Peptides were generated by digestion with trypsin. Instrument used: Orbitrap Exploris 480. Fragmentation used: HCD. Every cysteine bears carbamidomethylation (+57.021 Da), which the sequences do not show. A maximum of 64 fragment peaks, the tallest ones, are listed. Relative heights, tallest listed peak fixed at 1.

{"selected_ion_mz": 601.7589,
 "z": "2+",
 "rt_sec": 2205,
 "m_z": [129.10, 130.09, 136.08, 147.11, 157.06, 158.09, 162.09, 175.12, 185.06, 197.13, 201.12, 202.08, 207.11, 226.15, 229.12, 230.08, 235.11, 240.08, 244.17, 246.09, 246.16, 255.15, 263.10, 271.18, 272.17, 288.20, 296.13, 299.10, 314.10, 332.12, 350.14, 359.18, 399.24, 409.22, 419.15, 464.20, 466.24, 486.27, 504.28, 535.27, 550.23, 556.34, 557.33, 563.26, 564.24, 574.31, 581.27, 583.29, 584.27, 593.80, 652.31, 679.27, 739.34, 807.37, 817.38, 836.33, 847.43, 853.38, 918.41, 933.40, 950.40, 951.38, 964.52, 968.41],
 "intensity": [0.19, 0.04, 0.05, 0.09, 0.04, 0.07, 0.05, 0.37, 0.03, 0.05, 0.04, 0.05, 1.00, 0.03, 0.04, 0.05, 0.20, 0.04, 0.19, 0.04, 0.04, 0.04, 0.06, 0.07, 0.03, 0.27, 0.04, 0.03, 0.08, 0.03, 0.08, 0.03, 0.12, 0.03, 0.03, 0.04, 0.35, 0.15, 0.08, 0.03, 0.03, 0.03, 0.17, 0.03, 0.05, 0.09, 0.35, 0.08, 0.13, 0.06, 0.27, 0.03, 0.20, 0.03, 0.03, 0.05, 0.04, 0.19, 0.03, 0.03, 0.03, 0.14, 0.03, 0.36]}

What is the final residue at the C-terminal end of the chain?
Arginine (R)

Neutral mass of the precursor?
(m/z − 1.00728) × 2 = 1201.503 Da.

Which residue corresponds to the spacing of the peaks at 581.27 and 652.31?
For a gap of 71.04, the match is alanine (A), with residue mass 71.04.

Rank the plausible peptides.
SFDNSAN[+0.9840]GYAR
Probability: 0.99

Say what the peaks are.
mz,ion
136.08,Imm-Y
158.09,y1-NH3
175.12,y1
202.08,internal-NS
207.11,a2
230.08,internal-DN
235.11,b2
246.16,y2
263.10,internal-FD
332.12,b3-H2O
350.14,b3
409.22,y3
466.24,y4
564.24,y5-NH3
581.27,y5
652.31,y6
739.34,y7
853.38,y8
950.40,y9-H2O
951.38,y9-NH3
968.41,y9

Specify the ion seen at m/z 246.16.
m/z: 246.16 | Ion: y2 | Description: the last 2 residues (AR), charge 1+

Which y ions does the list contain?
y1, y2, y3, y4, y5, y6, y7, y8 and y9.

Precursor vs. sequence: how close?
Using the theoretical m/z of 601.7573, one obtains an error of +2.7 ppm.